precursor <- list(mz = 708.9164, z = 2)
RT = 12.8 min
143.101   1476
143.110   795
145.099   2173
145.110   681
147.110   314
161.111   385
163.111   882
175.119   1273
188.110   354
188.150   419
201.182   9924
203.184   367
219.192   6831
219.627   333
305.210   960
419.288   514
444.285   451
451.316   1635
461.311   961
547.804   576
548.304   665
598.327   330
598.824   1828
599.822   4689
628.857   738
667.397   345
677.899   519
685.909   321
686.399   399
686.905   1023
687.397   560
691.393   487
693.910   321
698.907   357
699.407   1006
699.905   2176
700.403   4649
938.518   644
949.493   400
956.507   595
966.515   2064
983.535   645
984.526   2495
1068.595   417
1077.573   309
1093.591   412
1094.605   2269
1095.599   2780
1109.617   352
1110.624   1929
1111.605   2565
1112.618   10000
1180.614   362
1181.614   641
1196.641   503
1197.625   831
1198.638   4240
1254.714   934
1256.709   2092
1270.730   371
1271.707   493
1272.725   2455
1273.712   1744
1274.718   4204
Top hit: (+304.21)-RTSTSEK(+304.21)
Probability: 65%
Precursor neutral mass: 1415.818 Da
Labelled peaks:
451.316	y1
667.397	y3
956.507	y6
461.311	b1
966.515	b6
938.518	y6-H2O
949.493	b6-NH3
699.905	prec-H2O++
700.403	prec-NH3++
305.210	whole tag

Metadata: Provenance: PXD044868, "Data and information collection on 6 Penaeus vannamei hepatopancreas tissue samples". Source species: Penaeus vannamei. The sample: material: hepatopancreas; treatment: white spot syndrome virus infection; time: 12 h post infection. Enzyme: trypsin. The spectra were recorded on Q Exactive HF.